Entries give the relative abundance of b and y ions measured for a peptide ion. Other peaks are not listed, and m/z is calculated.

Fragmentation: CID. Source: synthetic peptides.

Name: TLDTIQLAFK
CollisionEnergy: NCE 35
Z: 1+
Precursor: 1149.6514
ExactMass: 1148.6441
productMz: [330.166,365.218,431.214,478.302,544.298,606.361,672.356,719.445,785.440,820.493,856.477,935.520,1003.546,1048.604]
height: [4,7,6,34,12,38,14,11,20,100,25,23,18,2]
label: ["b3","y3","b4","y4","b5","y5","b6","y6","b7","y7","b8","y8","b9","y9"]

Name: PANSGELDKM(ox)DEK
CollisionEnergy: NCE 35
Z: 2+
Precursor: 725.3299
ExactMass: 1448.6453
productMz: [276.155,283.140,370.172,391.182,538.218,556.236,641.285,652.277,666.313,669.320,676.804,781.340,784.347,894.424,912.442,1023.466,1080.488,1167.520,1174.505,1303.547]
height: [38,10,5,5,19,14,57,19,52,5,19,14,57,19,14,10,19,19,100,19]
label: ["y2","b3","b4","y3","y4","b6","y11++","b12++","y5","b7","y12++","y6","b8","y7","b9","y8","y9","y10","b11","b12"]

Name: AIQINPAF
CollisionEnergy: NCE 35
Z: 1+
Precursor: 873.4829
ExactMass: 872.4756
productMz: [313.187,334.176,426.271,448.219,540.314,561.303,637.367,689.362,708.404]
height: [34,18,20,33,100,11,11,15,51]
label: ["b3","y3","b4","y4","b5","y5","b6","y6","b7"]

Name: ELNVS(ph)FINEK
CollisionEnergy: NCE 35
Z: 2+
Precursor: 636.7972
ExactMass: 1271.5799
productMz: [243.134,276.155,325.679,357.177,390.198,409.178,456.245,503.282,515.734,572.276,623.244,650.351,770.312,817.349,883.396,916.418,997.439,1030.460,1126.482,1143.545]
height: [9,14,2,10,59,7,12,25,37,8,40,21,6,100,9,17,3,21,6,1]
label: ["b2","y2","y5++","b3","y3","y6++","b4","y4","y8++","y9++","b5","y5","b6","y6","b7","y7","b8","y8","b9","y9"]

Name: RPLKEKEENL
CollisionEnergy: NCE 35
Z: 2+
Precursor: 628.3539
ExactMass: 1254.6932
productMz: [246.145,254.161,367.245,376.742,441.264,495.340,501.777,505.785,550.303,562.807,752.478,761.368,881.520,889.463,1002.547,1010.563,1099.599]
height: [1,11,11,1,7,13,3,38,3,100,20,4,18,3,4,8,4]
label: ["y2","b2","b3","b6++","b7++","b4","y8++","b8++","y9++","b9++","b6","y6","b7","y7","y8","b8","y9"]

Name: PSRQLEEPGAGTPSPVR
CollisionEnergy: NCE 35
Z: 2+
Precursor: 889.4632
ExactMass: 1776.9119
productMz: [341.193,371.240,469.252,555.325,582.336,612.304,656.373,704.347,711.378,713.394,784.431,797.421,802.407,840.421,841.453,938.505,994.495,1065.532,1067.548,1122.554,1196.591,1223.601,1309.675,1407.686,1437.733,1603.807]
height: [5,2,2,9,3,1,3,1,36,6,4,9,2,68,9,100,3,5,41,4,11,8,9,4,11,9]
label: ["b3","y3","b4","y5","b5","b12++","y6","b14++","b6","y7","y8","y15++","b16++","b7","y9","y10","b9","b10","y11","b11","y12","b12","y13","b14","y14","b16"]

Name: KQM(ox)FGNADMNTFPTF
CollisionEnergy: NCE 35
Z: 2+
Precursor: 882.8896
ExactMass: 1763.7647
productMz: [267.134,364.187,404.196,511.255,551.265,612.303,627.766,701.300,722.329,726.346,749.826,793.366,800.350,857.386,908.393,972.413,1039.434,1153.476,1214.515,1254.524,1361.583,1401.593]
height: [2,43,1,8,1,2,3,4,2,2,4,6,19,4,7,1,5,7,1,13,1,100]
label: ["y2","y3","b3","y4","b4","y5","b11++","b12++","b6","y6","b13++","b7","b14++","y7","b8","y8","b9","b10","y11","b11","y12","b12"]

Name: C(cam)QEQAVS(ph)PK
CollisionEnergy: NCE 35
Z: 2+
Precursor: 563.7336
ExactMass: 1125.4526
productMz: [244.166,289.096,355.168,411.164,418.139,419.689,510.232,546.198,581.269,617.235,709.328,716.303,838.371,883.302]
height: [13,12,1,61,9,4,14,100,28,12,5,15,16,3]
label: ["y2","b2","y6++","y3","b3","y7++","y4","b4","y5","b5","y6","b6","y7","b7"]

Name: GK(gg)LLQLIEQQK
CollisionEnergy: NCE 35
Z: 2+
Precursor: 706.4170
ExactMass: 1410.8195
productMz: [275.171,300.167,384.242,403.230,413.251,526.335,532.273,633.364,645.357,654.393,677.906,758.441,767.477,880.561,886.499,999.583,1009.604,1112.667,1137.663,1265.721]
height: [7,17,5,16,43,51,100,3,62,37,15,69,42,83,76,89,42,80,19,22]
label: ["y2","b2","b6++","y3","b3","b4","y4","b10++","y5","b5","y10++","y6","b6","b7","y7","y8","b8","y9","b9","b10"]

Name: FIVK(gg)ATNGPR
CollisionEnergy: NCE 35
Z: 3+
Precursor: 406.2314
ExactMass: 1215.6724
productMz: [175.119,261.160,272.172,301.687,308.164,329.193,337.205,360.228,387.729,429.233,443.236,444.751,478.767,535.309,544.284,602.366,615.321,673.403]
height: [1,24,4,2,2,9,2,3,8,10,11,2,100,6,4,1,3,2]
label: ["y1","b2","y2","b4++","y6++","y3","b5++","b3","b6++","y7++","y4","b7++","y8++","y9++","y5","b4","y6","b5"]

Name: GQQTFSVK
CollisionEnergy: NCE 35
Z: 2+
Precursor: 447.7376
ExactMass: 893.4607
productMz: [147.113,186.087,246.181,314.146,333.213,355.198,415.194,419.227,480.282,562.262,581.329,649.294,709.388,748.362]
height: [5,36,6,9,15,4,8,25,10,4,31,6,100,6]
label: ["y1","b2","y2","b3","y3","y6++","b4","y7++","y4","b5","y5","b6","y6","b7"]

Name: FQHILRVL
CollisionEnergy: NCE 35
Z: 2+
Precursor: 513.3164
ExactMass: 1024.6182
productMz: [231.170,276.134,375.753,387.271,398.235,413.193,439.782,447.769,500.355,526.277,613.440,639.361,750.498,795.462,894.531]
height: [3,13,100,11,28,16,3,43,32,9,28,6,49,4,1]
label: ["y2","b2","y6++","y3","b6++","b3","y7++","b7++","y4","b4","y5","b5","y6","b6","b7"]

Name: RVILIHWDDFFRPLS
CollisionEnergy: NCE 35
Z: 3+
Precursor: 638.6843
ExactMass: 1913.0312
productMz: [310.182,316.187,366.748,369.261,459.787,472.288,482.345,517.301,574.814,595.429,619.356,648.348,660.312,732.488,766.425,773.396,799.933,848.460,879.472,881.452,905.002,996.479,1182.558]
height: [7,14,31,7,14,10,17,28,31,100,24,7,17,45,28,21,21,7,21,24,3,38,28]
label: ["y5++","y3","b6++","b3","b7++","y4","b4","b8++","b9++","b5","y5","b10++","y10++","b6","y6","y12++","b12++","b13++","y14++","y7","b14++","y8","y9"]